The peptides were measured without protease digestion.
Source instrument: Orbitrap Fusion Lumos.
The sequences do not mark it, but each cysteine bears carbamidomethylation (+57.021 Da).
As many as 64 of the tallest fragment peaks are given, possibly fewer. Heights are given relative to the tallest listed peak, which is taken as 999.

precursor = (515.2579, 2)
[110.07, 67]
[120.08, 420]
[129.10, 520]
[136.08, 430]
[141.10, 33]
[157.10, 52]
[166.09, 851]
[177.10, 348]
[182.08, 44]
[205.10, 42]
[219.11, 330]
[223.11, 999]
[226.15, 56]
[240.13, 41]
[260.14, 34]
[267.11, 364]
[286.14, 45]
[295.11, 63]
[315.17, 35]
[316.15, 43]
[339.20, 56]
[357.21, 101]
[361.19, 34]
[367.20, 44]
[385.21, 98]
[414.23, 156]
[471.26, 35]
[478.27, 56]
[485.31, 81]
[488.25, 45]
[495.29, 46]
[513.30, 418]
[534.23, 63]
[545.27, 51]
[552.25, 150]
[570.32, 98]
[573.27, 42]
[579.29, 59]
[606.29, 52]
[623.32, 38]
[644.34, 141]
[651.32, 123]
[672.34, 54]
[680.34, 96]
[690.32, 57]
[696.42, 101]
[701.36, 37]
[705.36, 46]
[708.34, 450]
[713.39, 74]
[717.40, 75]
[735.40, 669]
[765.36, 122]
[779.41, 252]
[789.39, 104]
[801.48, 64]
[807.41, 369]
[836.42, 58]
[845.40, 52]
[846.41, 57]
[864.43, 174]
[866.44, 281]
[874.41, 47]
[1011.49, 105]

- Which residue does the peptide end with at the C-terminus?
  Phenylalanine, i.e. F.

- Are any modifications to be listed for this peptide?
  No modification to report.

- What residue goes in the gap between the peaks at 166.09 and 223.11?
  Observed difference: 57.02. Matching residue: glycine (G). Residue mass: 57.02.

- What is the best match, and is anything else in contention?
  YMKEVGVGF
ID confidence: confident, 99%
Not ruled out: none in contention

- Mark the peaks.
  y2 = 223.11, y1 = 166.09, y7 = 735.40, internal VG-CO = 129.10, b6 = 708.34, immonium Y = 136.08, immonium F = 120.08, b7 = 807.41, a2 = 267.11, y8 = 866.44, a7 = 779.41, b8 = 864.43, internal KEVG = 414.23, b4 = 552.25, b5 = 651.32, b7-H2O = 789.39, internal KEV = 357.21, internal EVGV = 385.21, a6 = 680.34, y7-H2O = 717.40, b2 = 295.11, b4-H2O = 534.23, b8-H2O = 846.41, b6-H2O = 690.32, y5 = 478.27, internal KEV-H2O = 339.20, internal VG = 157.10, internal EVG = 286.14, internal MKEV = 488.25, y2-H2O = 205.10, a5 = 623.32, internal MK = 260.14, y4-H2O = 361.19

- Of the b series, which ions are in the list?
  b2, b4, b5, b6, b7 and b8.

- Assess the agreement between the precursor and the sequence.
  Computed m/z 515.2573, giving +1.1 ppm error.